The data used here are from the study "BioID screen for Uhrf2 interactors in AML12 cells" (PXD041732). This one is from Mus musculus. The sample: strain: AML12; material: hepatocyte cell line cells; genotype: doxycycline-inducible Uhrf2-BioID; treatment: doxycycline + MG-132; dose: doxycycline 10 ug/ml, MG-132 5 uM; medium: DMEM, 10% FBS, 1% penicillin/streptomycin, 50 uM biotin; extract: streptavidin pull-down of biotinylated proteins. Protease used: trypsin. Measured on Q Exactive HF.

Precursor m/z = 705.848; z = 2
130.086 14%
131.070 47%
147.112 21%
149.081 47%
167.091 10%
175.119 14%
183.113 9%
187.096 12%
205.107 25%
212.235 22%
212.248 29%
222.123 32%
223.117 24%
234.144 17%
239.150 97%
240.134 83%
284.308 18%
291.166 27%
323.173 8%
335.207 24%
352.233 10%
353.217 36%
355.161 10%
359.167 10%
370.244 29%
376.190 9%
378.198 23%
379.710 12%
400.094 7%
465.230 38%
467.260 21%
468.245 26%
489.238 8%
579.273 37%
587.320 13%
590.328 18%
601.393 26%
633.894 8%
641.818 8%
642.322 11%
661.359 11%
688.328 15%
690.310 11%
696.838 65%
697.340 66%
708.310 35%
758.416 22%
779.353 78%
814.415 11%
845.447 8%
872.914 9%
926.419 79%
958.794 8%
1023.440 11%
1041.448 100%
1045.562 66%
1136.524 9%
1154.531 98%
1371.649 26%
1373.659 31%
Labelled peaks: y10+ = 1041.448, y11+ = 1154.531, b2-H2O+ = 239.150, b2-NH3+ = 240.134, y9+ = 926.419, y8+ = 779.353, p-H2O++ iso1 = 697.340, p-H2O++ = 696.838, y5+ = 465.230, y6+ = 579.273, b3-NH3+ = 353.217, y7+ = 708.310, b3+ = 370.244, y3+ = 291.166, b4-NH3+ = 468.245, y4+ = 378.198, y1+ = 147.112, b4-H2O+ = 467.260, y2+ = 234.144, y1-NH3+ = 130.086, b7-H2O+ = 814.415, y7-H2O+ = 690.310, y12++ iso1 = 642.322, y10-H2O+ = 1023.440, b3-H2O+ = 352.233, y11-H2O+ = 1136.524, y12++ = 641.818
Match: QKLDFAENSSGSK (very high, 99%)
Formula: C59H95N17O23 | Matched intensity: 62% | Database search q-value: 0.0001 | Protein match: Proliferation marker protein Ki-67 (Mki67, E9PVX6) | Observed mass: 1409.681 Da